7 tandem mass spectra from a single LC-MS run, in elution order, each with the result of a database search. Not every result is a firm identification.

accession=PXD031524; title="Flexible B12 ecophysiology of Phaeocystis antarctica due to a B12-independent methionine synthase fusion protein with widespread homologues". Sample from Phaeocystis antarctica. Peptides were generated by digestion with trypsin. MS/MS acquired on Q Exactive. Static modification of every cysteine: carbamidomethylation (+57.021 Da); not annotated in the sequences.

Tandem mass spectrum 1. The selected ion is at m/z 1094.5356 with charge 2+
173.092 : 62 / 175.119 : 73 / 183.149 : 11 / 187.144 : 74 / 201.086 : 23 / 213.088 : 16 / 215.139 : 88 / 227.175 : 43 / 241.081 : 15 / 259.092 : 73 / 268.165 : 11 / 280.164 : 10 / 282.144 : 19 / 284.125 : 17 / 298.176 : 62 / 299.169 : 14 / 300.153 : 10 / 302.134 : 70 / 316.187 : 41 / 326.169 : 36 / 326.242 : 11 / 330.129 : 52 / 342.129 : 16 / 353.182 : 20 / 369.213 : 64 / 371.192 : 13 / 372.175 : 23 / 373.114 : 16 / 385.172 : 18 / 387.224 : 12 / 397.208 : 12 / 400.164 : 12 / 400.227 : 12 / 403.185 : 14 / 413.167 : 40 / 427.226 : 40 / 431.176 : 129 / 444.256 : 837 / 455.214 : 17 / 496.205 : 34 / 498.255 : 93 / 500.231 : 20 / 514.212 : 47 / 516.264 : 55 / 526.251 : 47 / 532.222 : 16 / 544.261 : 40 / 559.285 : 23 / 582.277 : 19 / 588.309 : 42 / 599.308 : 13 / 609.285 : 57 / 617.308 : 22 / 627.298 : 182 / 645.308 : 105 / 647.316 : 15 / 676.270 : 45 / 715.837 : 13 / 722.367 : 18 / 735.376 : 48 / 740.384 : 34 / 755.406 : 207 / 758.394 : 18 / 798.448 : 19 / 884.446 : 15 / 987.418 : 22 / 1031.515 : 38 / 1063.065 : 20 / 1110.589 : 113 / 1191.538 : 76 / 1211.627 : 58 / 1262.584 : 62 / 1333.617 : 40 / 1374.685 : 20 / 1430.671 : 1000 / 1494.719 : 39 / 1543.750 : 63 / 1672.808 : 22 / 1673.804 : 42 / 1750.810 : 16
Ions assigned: nothing assigned
Sequence: no peptide assigned

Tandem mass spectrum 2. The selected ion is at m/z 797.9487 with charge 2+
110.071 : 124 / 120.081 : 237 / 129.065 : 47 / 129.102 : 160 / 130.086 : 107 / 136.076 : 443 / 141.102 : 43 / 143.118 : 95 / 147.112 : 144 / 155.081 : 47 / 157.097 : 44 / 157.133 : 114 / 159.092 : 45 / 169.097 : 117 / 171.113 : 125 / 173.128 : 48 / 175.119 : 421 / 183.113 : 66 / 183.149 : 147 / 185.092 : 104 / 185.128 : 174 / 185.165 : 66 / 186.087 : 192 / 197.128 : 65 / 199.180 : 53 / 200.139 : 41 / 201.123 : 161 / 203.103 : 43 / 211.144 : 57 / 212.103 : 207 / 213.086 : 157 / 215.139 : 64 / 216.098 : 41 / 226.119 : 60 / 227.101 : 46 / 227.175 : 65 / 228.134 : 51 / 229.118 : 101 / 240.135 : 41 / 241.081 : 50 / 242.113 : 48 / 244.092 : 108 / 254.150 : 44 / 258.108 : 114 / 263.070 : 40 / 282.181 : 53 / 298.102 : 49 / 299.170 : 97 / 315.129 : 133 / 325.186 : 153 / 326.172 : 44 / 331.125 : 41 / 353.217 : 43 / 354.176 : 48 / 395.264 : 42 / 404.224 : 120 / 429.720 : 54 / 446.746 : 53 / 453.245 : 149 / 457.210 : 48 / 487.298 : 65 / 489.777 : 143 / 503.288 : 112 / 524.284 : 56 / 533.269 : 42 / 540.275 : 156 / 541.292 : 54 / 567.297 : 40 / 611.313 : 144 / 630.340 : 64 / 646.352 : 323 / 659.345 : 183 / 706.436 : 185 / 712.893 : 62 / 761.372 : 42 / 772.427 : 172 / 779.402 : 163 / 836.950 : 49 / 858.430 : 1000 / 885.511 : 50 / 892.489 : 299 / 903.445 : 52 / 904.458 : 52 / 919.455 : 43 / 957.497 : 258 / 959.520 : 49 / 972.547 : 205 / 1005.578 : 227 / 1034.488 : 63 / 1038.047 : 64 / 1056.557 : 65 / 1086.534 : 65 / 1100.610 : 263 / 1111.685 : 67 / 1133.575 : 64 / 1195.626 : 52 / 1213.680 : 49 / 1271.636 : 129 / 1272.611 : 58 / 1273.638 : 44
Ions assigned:
143.118,a2
171.113,b2
175.119,y1
487.298,y5
659.345,y7
712.893,y14^2
772.427,y8
885.511,y9
972.547,y10
1100.610,y11
1213.680,y12
Sequence: VAPNLQSLIGDAVAAR
Certainty: very strong

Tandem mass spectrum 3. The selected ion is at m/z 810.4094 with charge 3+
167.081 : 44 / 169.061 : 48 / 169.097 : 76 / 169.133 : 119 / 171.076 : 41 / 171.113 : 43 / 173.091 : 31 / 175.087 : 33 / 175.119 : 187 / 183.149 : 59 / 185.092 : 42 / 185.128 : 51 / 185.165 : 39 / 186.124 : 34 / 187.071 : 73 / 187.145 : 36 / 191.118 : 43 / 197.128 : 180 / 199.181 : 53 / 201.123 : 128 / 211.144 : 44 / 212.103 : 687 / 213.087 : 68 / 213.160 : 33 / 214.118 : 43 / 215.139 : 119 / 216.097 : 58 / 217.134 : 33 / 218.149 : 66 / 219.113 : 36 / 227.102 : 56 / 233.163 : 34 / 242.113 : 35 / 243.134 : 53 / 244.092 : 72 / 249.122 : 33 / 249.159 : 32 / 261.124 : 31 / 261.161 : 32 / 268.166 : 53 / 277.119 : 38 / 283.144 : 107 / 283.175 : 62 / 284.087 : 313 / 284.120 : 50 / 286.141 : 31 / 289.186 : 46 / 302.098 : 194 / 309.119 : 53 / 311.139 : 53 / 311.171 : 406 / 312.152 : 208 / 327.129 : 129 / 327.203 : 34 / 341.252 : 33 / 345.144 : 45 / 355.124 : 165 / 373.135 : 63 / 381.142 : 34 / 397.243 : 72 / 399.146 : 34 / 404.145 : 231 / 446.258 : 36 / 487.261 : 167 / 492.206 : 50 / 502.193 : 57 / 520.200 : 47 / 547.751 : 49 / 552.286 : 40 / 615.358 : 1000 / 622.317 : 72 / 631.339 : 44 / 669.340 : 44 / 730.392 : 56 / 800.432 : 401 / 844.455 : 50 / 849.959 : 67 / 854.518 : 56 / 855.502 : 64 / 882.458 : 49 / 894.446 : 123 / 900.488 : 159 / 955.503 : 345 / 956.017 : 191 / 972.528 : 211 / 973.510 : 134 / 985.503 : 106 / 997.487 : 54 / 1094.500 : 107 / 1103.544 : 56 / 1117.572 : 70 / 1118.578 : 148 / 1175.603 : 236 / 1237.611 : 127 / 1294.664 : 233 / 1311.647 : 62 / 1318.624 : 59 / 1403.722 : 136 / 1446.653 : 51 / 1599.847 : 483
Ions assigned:
169.097,b2-NH3
186.124,b2
201.123,y2-NH3
218.149,y2
283.175,b3
446.258,y4
547.751,b11-H2O^2
552.286,y11^2
631.339,y6
844.455,y8
894.446,b9
955.503,y10-NH3
972.528,y10
1094.500,b11-H2O
1103.544,y11
Sequence: KGPNAPDVDMSVLMGANVANEVAK picked at isotope +2
Certainty: very weak

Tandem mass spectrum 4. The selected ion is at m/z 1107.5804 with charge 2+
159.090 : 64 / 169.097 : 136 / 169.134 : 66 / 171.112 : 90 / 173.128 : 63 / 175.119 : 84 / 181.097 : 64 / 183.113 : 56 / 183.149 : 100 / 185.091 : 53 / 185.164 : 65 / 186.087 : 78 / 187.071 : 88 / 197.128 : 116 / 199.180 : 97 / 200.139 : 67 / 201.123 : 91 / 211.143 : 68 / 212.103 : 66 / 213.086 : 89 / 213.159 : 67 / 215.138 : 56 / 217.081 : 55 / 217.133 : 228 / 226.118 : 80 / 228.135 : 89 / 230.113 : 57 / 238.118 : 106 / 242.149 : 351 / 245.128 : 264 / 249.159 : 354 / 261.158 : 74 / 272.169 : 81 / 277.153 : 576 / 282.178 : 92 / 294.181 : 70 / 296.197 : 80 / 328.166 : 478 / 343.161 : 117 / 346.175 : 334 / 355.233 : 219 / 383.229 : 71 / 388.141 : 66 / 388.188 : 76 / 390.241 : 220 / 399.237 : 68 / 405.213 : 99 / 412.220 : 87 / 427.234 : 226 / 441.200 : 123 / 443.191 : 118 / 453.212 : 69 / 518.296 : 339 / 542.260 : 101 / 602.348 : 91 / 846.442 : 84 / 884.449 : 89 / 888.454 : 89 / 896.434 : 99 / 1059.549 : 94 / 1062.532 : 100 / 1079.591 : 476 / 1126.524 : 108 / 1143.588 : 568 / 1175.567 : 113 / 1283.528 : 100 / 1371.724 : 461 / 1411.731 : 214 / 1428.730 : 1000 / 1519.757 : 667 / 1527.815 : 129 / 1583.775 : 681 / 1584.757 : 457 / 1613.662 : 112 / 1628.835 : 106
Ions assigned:
175.119,y1
226.118,internal GPA
242.149,internal AAV
249.159,a2
277.153,b2
355.233,internal LLQ
390.241,b3
441.200,internal PLDD
518.296,b4
888.454,y8
1079.591,y11-CH4SO
1143.588,y11
1583.775,y15
Sequence: YLLQLPLDDPTGPAAVLM(+15.99)DR
Certainty: weak

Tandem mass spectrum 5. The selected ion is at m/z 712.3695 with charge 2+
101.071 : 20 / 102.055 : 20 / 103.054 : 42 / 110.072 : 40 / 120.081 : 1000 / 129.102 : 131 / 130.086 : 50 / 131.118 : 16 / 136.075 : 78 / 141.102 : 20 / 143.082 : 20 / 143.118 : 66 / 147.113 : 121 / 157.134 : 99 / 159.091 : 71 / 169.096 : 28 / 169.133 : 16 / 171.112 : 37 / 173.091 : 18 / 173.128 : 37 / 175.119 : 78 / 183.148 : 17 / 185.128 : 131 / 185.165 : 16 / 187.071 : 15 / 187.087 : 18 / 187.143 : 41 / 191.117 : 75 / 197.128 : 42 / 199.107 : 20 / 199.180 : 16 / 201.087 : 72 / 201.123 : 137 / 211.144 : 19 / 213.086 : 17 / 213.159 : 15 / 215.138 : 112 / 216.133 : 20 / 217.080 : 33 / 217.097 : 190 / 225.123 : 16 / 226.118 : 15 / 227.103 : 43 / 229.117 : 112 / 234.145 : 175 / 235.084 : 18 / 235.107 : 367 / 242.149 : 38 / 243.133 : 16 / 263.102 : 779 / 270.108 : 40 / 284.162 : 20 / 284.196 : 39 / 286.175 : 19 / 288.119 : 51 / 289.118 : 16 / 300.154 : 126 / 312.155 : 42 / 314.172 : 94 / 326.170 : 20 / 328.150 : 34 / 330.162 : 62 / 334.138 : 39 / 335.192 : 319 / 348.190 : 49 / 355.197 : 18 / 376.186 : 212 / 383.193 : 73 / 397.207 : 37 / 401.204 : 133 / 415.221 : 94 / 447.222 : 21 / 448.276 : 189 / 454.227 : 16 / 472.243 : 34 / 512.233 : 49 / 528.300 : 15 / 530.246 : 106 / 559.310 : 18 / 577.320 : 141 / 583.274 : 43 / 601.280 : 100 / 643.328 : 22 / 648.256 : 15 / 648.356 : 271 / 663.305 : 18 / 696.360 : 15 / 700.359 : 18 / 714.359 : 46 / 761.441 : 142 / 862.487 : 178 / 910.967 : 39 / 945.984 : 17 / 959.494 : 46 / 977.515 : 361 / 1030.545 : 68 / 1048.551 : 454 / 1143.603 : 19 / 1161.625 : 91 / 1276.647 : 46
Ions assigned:
102.055,imm(E)
120.081,imm(F)
129.102,y1-H2O
130.086,y1-NH3
147.113,y1
157.134,internal IA-CO
173.091,internal AE-CO
185.128,internal IA
187.071,internal AD
187.143,internal TL-CO
197.128,internal TL-H2O
201.087,internal AE
201.123,internal DI-CO
215.138,internal TL
216.133,y2-H2O
217.080,internal DT
225.123,internal EI-H2O
229.117,internal DI
234.145,y2
235.107,a2
243.133,internal EI
263.102,b2
270.108,internal ADT-H2O
286.175,internal TLA
288.119,internal ADT
300.154,internal DIA
314.172,internal LAE
335.192,y3
348.190,a3
376.186,b3
401.204,internal IADT
415.221,internal TLAE
447.222,b4
448.276,y4
559.310,y5-H2O
577.320,y5
648.356,y6
761.441,y7
862.487,y8
977.515,y9
1030.545,y10-H2O
1048.551,y10
1161.625,y11
Sequence: FDIADTLAEITSK
Certainty: very strong

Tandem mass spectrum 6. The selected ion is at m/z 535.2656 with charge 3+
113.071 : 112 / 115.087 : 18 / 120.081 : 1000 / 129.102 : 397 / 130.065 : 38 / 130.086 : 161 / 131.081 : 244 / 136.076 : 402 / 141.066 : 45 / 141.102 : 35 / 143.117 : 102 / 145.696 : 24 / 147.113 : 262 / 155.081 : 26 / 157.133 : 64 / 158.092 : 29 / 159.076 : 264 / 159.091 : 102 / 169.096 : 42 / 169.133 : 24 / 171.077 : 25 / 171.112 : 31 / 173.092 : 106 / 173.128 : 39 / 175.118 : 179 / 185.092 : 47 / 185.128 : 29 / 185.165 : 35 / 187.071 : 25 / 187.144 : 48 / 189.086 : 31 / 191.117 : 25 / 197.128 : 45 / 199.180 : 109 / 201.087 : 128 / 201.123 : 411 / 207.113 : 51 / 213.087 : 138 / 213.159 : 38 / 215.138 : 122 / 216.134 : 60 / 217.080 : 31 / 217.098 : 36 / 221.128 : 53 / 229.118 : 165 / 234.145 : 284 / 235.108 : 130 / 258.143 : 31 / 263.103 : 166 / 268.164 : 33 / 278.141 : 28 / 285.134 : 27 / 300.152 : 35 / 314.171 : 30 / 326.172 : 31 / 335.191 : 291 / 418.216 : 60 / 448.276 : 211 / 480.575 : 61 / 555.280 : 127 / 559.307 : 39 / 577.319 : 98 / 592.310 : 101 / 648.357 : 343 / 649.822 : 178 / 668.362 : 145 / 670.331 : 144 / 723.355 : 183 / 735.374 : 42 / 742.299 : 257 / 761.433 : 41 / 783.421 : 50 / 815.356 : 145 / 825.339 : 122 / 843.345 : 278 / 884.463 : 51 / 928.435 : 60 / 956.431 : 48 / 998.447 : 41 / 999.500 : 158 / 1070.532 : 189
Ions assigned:
120.081,imm(F)
129.102,y1-H2O
130.086,y1-NH3
131.081,a2
141.066,b2-H2O
147.113,y1
157.133,internal IA-CO
159.076,b2
171.077,internal TS-H2O
173.092,internal AE-CO
185.128,internal IA
187.144,internal TL-CO
189.086,internal TS
197.128,internal TL-H2O
201.087,internal AE
201.123,internal DI-CO
215.138,internal TL
216.134,y2-H2O
229.118,internal DI
234.145,y2
235.108,internal FD-CO
263.103,internal FD
300.152,internal DIA
314.171,internal LAE
335.191,y3
448.276,y4
559.307,y5-H2O
577.319,y5
592.310,y11^2
648.357,y6
649.822,y12^2
723.355,y13^2
742.299,b7
761.433,y7
815.356,a8
825.339,b8-H2O
843.345,b8
928.435,a9
956.431,b9
999.500,y9
1070.532,y10
Sequence: GTFDIADTLAEITSK, carrying a sodium ion in place of a proton (+21.982 Da) at an undetermined site
Certainty: strong

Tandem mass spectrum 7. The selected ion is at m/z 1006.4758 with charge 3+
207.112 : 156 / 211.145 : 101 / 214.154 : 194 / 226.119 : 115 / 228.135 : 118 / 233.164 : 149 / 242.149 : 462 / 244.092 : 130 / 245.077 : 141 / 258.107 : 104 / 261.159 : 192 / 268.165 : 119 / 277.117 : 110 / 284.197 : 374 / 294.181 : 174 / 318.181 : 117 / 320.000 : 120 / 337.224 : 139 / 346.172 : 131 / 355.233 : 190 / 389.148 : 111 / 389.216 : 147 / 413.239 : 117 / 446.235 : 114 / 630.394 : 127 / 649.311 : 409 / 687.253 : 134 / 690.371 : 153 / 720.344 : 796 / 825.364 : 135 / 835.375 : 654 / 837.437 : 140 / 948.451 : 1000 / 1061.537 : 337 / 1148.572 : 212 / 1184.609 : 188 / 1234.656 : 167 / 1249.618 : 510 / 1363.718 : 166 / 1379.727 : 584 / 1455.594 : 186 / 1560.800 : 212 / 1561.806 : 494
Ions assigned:
226.119,internal GPA
233.164,a2
244.092,internal DAG
261.159,b2
413.239,internal PTIT
649.311,y6
720.344,y7
835.375,y8
948.451,y9
1061.537,y10
1148.572,y11
1249.618,y12
1560.800,y15
1561.806,y15 13C
Sequence: IFCTM(+15.99)GPACWDVPTITSLIDAGMNTAR picked at isotope +3
Certainty: moderate
Other possibilities: IFCTMGPACW(+15.99)DVPTITSLIDAGMNTAR picked at isotope +3 [very weak]
The peaks do not settle the modification site.